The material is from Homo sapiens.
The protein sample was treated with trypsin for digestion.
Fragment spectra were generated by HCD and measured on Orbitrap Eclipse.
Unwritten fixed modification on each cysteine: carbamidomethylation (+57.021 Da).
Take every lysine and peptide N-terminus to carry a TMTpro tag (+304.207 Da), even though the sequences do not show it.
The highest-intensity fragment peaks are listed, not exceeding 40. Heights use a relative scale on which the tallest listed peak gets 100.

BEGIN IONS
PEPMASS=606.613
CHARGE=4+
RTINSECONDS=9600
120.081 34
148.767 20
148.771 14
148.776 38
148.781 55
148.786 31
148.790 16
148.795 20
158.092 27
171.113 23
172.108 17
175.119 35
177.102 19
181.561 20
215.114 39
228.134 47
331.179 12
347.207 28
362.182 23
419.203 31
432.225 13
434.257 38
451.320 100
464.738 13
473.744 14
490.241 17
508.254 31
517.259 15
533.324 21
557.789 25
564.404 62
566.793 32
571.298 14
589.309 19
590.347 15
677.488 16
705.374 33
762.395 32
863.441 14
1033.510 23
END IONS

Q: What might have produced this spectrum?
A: EVGDGTTSVVIIAAELLK, 99%

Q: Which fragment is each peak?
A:
| m/z | ion |
|---|---|
| 451.320 | y1+ +K |
| 564.404 | y2+ +L |
| 677.488 | y3+ +L |
| 434.257 | b1+ +E |
| 533.324 | b2+ +V |
| 590.347 | b3+ +G |
| 705.374 | b4+ +D |
| 762.395 | b5+ +G |
| 863.441 | b6+ +T |
| 1033.510 | b8-H2O+ |

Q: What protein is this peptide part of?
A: T-complex protein 1 subunit alpha (TCP1, P17987), residues 85 to 102.

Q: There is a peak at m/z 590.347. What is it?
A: That peak, m/z 590.347, is b3+: the first 3 residues (EVG), charge 1+.